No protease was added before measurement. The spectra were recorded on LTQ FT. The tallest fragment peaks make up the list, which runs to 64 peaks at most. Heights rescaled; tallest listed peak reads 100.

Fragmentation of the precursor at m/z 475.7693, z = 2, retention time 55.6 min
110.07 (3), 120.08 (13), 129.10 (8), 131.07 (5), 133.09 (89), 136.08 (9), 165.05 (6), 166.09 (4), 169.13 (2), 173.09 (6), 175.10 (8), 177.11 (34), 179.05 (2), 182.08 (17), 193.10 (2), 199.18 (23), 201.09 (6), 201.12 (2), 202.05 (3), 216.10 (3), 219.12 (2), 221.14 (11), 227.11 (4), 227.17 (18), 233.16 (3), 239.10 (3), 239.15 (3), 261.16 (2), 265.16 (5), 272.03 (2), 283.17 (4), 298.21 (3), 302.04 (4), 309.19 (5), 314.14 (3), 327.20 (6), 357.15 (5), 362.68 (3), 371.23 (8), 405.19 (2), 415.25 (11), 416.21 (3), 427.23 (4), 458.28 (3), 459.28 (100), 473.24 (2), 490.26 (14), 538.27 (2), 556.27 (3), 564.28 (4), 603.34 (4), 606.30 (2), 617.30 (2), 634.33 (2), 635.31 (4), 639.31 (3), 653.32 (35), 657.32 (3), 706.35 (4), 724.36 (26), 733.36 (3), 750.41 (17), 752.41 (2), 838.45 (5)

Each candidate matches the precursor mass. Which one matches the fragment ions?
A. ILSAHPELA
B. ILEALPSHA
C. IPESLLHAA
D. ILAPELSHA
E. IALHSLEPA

(D)
b and y ions that find a matching peak: 3 for A, 5 for B, 0 for C, 9 for D and 2 for E.

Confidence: secure, 99%
What each peak is: 653.32 y6; 724.36 y7; 199.18 a2; 227.17 b2; 427.23 y4; 635.31 y6-H2O; 227.11 y2; 706.35 y7-H2O; 564.28 internal-PELSH; 362.68 y7++; 556.27 y5; 110.07 imm H; 298.21 b3; 314.14 y3